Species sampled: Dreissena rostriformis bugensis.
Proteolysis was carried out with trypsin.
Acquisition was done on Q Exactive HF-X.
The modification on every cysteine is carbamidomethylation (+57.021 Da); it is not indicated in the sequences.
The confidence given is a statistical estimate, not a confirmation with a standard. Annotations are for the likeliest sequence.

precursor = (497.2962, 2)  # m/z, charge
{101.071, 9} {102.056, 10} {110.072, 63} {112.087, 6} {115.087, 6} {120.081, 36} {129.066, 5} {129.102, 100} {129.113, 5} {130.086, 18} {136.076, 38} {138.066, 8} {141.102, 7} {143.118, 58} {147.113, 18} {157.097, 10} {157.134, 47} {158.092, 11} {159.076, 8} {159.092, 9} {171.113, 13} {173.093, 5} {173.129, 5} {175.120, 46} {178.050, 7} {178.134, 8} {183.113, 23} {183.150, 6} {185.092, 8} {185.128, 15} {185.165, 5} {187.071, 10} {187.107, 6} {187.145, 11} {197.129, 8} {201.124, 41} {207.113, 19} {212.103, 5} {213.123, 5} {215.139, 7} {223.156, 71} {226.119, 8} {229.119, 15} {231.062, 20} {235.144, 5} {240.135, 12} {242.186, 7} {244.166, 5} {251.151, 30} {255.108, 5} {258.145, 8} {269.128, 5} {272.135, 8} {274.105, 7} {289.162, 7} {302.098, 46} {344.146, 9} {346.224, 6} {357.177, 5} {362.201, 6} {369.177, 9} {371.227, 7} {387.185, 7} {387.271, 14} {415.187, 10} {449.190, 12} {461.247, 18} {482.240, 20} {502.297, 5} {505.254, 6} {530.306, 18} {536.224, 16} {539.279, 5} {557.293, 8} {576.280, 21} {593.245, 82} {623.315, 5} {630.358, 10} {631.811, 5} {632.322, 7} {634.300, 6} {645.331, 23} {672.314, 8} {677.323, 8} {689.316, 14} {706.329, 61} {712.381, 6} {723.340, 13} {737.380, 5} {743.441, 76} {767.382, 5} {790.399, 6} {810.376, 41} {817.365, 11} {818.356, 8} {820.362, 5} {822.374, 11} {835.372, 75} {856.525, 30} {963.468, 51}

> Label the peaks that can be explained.
175.120  y1
387.271  y3
502.297  y4
630.358  y5
743.441  y6
856.525  y7
251.151  b2
158.092  y1-NH3
346.224  b3-H2O
223.156  a2
357.177  IQD internal
101.071  imm(Q)
110.072  imm(H)
112.087  imm(R-NH3)
129.113  imm(R)

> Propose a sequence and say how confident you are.
HIIQDVLR
Estimated probability: 0.99